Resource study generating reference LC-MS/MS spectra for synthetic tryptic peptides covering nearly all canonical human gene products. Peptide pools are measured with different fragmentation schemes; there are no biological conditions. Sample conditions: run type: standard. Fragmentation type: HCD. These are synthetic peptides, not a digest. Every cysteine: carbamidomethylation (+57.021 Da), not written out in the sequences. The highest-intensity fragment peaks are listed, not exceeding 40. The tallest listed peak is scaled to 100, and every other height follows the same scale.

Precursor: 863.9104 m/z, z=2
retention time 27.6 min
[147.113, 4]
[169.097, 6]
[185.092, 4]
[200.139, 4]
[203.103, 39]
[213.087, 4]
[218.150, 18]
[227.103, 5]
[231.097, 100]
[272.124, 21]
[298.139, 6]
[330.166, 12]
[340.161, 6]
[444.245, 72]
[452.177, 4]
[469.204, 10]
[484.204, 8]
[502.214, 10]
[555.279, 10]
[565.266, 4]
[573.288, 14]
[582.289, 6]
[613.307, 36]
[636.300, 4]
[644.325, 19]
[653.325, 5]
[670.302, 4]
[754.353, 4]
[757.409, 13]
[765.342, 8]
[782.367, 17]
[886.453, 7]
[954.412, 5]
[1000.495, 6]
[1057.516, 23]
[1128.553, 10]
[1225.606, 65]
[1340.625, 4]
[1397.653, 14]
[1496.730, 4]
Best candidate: TEVGDPAGNELAEPEAK (prob. 0.99)
Formula: C72H115N19O30; Share of listed intensity explained: 91%; Cleavages seen: 14 of 16
Matched peaks:
* 147.113 = y1
* 169.097 = internal PA
* 200.139 = y2-H2O
* 203.103 = a2
* 213.087 = b2-H2O
* 218.150 = y2
* 227.103 = internal EP
* 231.097 = b2
* 272.124 = internal VGD
* 298.139 = internal AEP
* 330.166 = b3
* 340.161 = internal PAGN
* 444.245 = y4
* 469.204 = internal PAGNE
* 484.204 = b5-H2O
* 502.214 = b5
* 555.279 = y5-H2O
* 573.288 = y5
* 582.289 = internal PAGNEL
* 613.307 = y12^2+
* 644.325 = y6
* 670.302 = b7
* 757.409 = y7
* 886.453 = y8
* 1000.495 = y9
* 1057.516 = y10
* 1128.553 = y11
* 1225.606 = y12
* 1340.625 = y13
* 1397.653 = y14
* 1496.730 = y15